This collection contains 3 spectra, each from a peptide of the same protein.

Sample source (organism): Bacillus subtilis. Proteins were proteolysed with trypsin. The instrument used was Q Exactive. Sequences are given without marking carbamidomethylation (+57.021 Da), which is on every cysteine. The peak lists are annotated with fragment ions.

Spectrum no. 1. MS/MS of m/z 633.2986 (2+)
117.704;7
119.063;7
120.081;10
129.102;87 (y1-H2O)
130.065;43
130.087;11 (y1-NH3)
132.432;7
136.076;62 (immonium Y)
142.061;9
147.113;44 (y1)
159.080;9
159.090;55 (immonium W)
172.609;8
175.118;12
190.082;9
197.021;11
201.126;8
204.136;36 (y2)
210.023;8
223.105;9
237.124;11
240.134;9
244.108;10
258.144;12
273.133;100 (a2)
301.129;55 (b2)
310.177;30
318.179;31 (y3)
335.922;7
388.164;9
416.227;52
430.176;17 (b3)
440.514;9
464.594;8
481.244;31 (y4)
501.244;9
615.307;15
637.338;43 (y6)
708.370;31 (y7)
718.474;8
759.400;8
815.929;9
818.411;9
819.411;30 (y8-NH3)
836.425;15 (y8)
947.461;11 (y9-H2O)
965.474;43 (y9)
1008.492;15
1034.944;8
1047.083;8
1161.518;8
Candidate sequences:
1) NWEQAGVYNGK - 0.99

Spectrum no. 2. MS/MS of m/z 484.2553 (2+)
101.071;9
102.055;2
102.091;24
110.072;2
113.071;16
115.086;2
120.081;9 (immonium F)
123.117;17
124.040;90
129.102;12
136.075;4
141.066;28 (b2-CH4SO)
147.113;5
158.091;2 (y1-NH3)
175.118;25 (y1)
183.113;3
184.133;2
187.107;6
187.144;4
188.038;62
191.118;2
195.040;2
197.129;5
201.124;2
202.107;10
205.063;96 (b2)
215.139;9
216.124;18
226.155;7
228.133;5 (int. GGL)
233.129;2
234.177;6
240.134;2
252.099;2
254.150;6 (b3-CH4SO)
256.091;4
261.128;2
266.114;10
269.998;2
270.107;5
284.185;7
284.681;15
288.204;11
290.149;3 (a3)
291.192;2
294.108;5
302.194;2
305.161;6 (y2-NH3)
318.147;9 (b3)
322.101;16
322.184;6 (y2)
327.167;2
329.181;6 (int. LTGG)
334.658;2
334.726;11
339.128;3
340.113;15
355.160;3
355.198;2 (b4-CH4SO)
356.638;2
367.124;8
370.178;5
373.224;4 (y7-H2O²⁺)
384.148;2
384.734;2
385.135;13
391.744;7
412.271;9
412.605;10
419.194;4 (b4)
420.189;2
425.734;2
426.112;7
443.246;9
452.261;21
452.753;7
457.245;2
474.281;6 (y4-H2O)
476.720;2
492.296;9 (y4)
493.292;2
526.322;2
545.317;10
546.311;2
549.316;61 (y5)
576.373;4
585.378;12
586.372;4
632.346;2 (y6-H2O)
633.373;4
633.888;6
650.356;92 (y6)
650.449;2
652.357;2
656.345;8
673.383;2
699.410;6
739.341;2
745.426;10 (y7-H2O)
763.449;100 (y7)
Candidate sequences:
1) GM[Oxidation]LTGGLFR - 0.99

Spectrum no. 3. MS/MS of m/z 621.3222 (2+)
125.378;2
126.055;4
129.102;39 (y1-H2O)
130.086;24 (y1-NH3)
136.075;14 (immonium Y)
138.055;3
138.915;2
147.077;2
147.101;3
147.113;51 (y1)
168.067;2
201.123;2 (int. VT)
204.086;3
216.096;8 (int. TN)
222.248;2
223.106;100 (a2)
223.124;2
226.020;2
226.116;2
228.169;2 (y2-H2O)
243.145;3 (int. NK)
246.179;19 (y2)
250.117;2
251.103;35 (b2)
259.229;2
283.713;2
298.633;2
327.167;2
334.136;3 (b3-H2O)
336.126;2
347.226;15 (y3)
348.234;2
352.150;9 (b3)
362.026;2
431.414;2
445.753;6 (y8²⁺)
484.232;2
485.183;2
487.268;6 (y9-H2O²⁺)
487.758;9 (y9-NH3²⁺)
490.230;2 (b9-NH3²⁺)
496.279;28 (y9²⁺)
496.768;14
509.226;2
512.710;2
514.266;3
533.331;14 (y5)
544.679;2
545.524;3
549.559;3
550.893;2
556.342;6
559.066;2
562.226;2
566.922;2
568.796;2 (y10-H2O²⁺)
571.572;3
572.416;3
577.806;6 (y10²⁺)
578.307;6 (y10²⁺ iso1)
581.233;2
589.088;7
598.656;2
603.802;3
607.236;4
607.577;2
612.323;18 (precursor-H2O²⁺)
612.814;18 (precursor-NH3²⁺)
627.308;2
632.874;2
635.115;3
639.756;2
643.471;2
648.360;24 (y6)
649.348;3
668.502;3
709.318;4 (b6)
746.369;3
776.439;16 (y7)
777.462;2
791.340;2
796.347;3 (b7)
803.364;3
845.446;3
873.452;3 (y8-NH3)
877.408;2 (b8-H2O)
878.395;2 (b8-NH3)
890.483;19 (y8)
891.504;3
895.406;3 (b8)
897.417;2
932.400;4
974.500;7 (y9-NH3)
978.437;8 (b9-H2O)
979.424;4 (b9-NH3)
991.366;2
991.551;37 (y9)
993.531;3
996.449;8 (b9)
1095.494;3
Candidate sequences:
1) SYTNKDSVTVK - 0.99

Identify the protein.
Bacillopeptidase F (bpr, P16397).

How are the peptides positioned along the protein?
NWEQAGVYNGK (734-744), GMLTGGLFR (1028-1036), SYTNKDSVTVK (1166-1176).

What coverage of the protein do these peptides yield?
covered=31; length=1433 residues; coverage=2%